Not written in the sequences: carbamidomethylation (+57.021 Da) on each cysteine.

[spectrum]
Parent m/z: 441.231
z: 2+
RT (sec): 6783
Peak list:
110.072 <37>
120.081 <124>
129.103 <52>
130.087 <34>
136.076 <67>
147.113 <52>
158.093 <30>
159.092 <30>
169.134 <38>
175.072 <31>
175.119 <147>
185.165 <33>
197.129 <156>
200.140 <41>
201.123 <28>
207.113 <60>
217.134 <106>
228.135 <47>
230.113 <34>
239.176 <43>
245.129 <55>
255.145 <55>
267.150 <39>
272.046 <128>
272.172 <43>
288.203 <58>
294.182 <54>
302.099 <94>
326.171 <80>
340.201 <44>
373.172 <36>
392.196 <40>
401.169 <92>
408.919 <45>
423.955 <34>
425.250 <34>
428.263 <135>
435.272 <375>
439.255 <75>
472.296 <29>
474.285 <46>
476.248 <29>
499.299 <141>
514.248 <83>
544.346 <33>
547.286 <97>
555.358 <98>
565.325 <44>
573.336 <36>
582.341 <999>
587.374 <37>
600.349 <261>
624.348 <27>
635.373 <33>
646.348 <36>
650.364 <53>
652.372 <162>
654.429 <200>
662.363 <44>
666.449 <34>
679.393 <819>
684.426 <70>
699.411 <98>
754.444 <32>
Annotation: {"y1": 175.119, "y2": 288.203, "y3": 435.272, "y4": 582.341, "y5": 679.393, "y5++": 340.201, "y1-NH3": 158.093, "y5-NH3": 662.363, "a2": 175.072, "internal PF-CO": 217.134, "internal PF": 245.129, "internal PFF": 392.196, "imm F": 120.081}
Likeliest peptide: SDPFFLR
Match confidence: very strong, 99%
Other candidates: none
Molecular formula: C42H60N10O11
Share of listed intensity explained: 46%
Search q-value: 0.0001
Protein match: poly(ADP-ribose) glycohydrolase (BN1205_071960, V4ZDB7)
Protein positions: 448-454
Species: Toxoplasma gondii

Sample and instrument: Species listed for the study: Homo sapiens and Toxoplasma gondii RH. Recorded for this sample: strain: RH AP2XII-1 mAID / AP2XI-2 mAID; material: infected human foreskin fibroblast cells; genotype: AP2XII-1 and AP2XI-2 conditional double knockdown (auxin-inducible degron); treatment: indole-3-acetic acid (AP2 depletion); time: 48 h; medium: DMEM with 10% fetal bovine serum. Proteolysis: trypsin. Mass spectrometer: Q Exactive HF.